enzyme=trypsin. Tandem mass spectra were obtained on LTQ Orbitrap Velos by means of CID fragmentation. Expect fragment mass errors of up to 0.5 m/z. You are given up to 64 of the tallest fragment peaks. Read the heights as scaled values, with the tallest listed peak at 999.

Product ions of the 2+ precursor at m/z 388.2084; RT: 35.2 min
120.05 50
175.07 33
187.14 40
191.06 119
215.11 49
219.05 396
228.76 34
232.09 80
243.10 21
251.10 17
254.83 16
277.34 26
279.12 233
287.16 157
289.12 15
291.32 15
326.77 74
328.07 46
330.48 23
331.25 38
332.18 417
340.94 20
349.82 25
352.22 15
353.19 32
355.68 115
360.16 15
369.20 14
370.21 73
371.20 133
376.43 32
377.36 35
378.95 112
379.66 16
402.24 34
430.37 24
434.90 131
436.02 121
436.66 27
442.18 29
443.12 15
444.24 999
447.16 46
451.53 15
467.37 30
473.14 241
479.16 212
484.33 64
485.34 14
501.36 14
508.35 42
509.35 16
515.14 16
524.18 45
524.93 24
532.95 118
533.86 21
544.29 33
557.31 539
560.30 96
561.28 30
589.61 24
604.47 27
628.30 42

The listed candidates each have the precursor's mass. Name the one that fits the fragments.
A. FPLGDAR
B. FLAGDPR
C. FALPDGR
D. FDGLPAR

Select C (FALPDGR).

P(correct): 0.90
Marked peaks:
| m/z | ion |
|---|---|
| 444.24 | y4+ |
| 557.31 | y5+ |
| 332.18 | b3+ |
| 219.05 | b2+ |
| 279.12 | y5++ |
| 191.06 | a2+ |
| 232.09 | y2+ |
| 215.11 | y2-NH3+ |
| 628.30 | y6+ |
| 175.07 | y1+ |
| 544.29 | b5+ |